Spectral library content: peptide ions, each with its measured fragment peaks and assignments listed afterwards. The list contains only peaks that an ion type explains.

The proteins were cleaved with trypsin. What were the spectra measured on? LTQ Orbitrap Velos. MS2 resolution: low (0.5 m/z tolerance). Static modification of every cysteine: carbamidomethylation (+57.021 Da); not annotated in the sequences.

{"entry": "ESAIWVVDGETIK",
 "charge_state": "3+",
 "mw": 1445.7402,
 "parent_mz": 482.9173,
 "msms": [[662.3, 100, "y_6+"], [381.3, 69, "y_7++"], [686.3, 67, "b_6+"], [393.3, 60, "b_7++"], [523.9, 50, "y_9++"], [383.2, 37, "b_4-H2O+"], [761.4, 36, "y_7+"], [547.3, 34, "y_5+"], [663.4, 28, "y_6+ M+1"], [668.4, 18, "b_6-H2O+"], [687.4, 18, "b_6+ M+1"], [587.4, 17, "b_5+"], [430.7, 17, "y_8++"], [331.8, 13, "y_6++"], [217.1, 12, "b_2+"]]}
Certainty: very strong